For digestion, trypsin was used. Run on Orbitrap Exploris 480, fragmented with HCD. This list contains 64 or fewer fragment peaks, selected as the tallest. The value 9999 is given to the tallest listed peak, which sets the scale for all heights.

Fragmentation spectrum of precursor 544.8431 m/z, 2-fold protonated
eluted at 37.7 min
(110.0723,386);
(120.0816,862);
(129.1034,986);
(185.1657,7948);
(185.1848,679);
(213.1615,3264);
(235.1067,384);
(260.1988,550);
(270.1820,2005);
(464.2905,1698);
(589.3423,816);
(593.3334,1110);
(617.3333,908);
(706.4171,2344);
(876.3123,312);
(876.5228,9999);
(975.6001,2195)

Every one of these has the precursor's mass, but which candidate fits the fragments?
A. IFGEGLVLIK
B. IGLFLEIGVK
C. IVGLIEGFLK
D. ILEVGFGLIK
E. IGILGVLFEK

C - IVGLIEGFLK. The counts of b and y ions that match are 3 for A, 1 for B, 8 for C, 2 for D and 1 for E.

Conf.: 99%
Interpreted peaks: 120.0816 immonium F, 129.1034 y1-H2O, 185.1657 a2, 213.1615 b2, 260.1988 y2, 270.1820 b3, 464.2905 y4, 593.3334 y5, 706.4171 y6, 876.5228 y8, 975.6001 y9